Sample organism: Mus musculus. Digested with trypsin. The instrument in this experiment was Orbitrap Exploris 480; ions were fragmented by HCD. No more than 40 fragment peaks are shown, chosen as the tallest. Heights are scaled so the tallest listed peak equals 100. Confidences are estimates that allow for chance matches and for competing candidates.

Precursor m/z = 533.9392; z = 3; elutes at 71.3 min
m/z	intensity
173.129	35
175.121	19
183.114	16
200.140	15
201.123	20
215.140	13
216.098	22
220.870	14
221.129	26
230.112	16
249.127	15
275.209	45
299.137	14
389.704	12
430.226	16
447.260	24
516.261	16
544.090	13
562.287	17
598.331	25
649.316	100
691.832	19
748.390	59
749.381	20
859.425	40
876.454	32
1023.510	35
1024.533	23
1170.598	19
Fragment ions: [(275.209, "y2+"), (447.260, "y4+"), (562.287, "y5+"), (649.316, "y6+"), (748.390, "y7+"), (876.454, "y8+"), (1023.510, "y9+"), (1170.598, "y10+"), (201.123, "b2+"), (430.226, "b4+"), (859.425, "y8-NH3+"), (691.832, "y12-NH3++"), (183.114, "b2-H2O+"), (173.129, "a2+"), (216.098, "internal SQ"), (221.129, "internal TF-CO"), (249.127, "internal TF")]
First choice: LSQTFFQVSDGDKK
Assignment confidence: 99%
Formula: C71H110N18O24 | Mass error: +1.1 ppm | Explained intensity: 73% | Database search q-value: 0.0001 | From protein: Dedicator of cytokinesis protein 2 (Dock2, Q8C3J5) | Location: 1781-1794 | Order not shown by the fragments: L1-S2, Q3-T4, G11-D12